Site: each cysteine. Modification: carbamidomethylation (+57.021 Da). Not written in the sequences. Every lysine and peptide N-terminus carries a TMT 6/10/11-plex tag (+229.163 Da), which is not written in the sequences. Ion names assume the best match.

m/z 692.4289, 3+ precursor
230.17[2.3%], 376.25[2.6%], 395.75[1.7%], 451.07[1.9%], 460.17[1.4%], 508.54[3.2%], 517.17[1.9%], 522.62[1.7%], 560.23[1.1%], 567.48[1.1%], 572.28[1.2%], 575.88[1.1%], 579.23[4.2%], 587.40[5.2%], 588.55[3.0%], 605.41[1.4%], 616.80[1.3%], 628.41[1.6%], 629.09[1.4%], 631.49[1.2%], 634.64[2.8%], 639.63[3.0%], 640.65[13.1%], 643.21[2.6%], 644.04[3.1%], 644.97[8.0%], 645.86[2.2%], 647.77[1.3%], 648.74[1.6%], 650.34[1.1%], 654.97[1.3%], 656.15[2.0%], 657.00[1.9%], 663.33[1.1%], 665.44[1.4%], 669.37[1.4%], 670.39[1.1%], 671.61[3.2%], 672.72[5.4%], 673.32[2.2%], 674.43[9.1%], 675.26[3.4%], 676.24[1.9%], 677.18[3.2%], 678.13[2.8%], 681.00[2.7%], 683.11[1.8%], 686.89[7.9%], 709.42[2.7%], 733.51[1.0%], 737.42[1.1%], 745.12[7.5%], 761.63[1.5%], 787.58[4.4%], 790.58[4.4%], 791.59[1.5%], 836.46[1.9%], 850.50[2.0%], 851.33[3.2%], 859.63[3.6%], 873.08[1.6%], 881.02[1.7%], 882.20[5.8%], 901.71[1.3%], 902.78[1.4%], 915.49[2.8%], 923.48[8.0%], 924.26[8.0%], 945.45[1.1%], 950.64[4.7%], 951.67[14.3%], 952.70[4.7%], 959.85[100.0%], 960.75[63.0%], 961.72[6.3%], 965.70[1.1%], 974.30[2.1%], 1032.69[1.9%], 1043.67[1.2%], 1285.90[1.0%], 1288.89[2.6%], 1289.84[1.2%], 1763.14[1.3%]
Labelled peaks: y1 at 376.25; y3 at 790.58; y8 at 1288.89; y8^2 at 644.97; y9^2 at 709.42; y10^2 at 745.12; b1 at 587.40; b3 at 787.58; b5 at 915.49; b7^2 at 579.23; b10^2 at 850.50; b2-H2O at 640.65; y3 isotope at 791.59; y8 isotope at 1289.84
Potential peptides:
* KAEGAQNQGKK [firm, 99%]
Modified residues: only the fixed ones
Elemental formula: C79[13C]16H163N21[15N]4O25
Calculated mass: 2074.2670 Da
Matched intensity: 15%
Backbone bonds with an ion: 7 of 10
Protein match: Ribosome-binding protein 1 (RRBP1, Q9P2E9)
Taxon: Homo sapiens
Precursor neutral mass: 2074.265 Da
Stretches of unproven order: G4-A5, Q6-N7, G9-K10

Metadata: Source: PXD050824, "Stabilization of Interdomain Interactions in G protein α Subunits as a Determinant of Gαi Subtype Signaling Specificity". Sample from Homo sapiens. The protease here was trypsin. Acquired on Orbitrap Fusion with CID. The fragment scans are low resolution (about ±0.5 m/z).